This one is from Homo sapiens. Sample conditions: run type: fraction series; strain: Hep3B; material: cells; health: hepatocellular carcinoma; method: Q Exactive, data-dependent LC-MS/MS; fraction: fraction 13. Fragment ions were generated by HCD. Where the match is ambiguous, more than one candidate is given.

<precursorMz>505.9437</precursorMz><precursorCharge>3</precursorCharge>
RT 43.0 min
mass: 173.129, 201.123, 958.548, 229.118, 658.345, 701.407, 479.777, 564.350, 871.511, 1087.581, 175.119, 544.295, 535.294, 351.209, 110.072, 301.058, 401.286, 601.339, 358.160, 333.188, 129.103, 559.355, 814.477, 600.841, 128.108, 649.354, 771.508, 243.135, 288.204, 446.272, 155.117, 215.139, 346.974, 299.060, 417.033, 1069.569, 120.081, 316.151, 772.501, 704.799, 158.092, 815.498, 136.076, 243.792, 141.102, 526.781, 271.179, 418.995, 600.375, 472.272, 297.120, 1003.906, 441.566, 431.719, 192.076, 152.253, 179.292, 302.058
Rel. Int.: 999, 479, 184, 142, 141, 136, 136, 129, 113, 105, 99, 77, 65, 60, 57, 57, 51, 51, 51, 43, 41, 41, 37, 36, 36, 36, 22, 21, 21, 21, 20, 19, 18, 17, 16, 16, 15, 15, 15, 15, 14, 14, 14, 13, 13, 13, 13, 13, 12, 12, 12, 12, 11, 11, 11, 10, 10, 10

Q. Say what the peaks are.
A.
ion	m/z
y1	175.119
y2	288.204
y3	401.286
y4	564.350
y5	701.407
y5(2+)	351.209
y7	871.511
y8	958.548
y8(2+)	479.777
y9	1087.581
y9(2+)	544.295
y10(2+)	600.841
y11(2+)	658.345
b2	201.123
b3	316.151
y1-NH3	158.092
y2-NH3	271.179
y9-H2O	1069.569
y9-H2O(2+)	535.294
y11-H2O(2+)	649.354
a2	173.129
int LE-CO	215.139
int DL	229.118
int LE	243.135
int DLE	358.160
imm H	110.072
imm Y	136.076
y10(2+) isotope	601.339

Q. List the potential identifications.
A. TVDLESGLHYLLR
Posterior probability: 0.99

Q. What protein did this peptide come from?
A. Sulfhydryl oxidase 2 (QSOX2, Q6ZRP7), residues 324 to 336.

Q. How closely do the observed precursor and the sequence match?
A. Calculation gives m/z 505.9437, hence an error of 0.0 ppm.

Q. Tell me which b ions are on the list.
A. b2 and b3.

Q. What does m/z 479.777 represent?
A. The identity of the m/z 479.777 peak is y8(2+): the last 8 residues (SGLHYLLR), charge 2+.